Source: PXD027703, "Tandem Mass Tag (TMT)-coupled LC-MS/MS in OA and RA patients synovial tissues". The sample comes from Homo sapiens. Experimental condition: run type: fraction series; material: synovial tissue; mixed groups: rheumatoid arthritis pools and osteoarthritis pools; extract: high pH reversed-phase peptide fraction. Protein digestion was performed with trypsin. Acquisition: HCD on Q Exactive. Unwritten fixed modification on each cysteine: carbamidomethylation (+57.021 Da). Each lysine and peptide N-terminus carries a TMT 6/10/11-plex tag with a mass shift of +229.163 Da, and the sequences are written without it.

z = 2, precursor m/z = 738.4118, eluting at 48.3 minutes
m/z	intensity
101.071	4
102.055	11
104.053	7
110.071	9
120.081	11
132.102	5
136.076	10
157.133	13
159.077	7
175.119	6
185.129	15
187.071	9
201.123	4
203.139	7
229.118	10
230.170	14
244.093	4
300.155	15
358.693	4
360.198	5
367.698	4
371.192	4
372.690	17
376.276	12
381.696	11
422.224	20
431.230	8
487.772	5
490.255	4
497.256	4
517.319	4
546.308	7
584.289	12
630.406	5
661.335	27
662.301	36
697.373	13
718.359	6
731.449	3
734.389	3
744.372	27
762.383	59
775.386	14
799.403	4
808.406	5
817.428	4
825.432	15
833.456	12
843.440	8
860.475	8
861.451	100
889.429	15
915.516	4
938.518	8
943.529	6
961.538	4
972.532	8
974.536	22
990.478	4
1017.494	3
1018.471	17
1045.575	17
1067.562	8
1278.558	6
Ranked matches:
  STQDTVIALDAL, probability 0.99
Modifications: only the fixed ones; Formula: C61[13C]4H111N14[15N]O23; Error: +0.6 ppm; Explained intensity: 46%; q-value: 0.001; Measured neutral mass: 1474.809 Da
Ion assignments: 101.071 [Imm-Q], 132.102 [y1+], 185.129 [y2-H2O+], 203.139 [y2+], 230.170 [intact tag], 300.155 [y3-H2O+], 371.192 [int. ALDA], 546.308 [b3+], 661.335 [b4+], 734.389 [a5+], 744.372 [b5-H2O+], 762.383 [b5+], 833.456 [a6+], 843.440 [b6-H2O+], 861.451 [b6+], 974.536 [b7+], 1045.575 [b8+]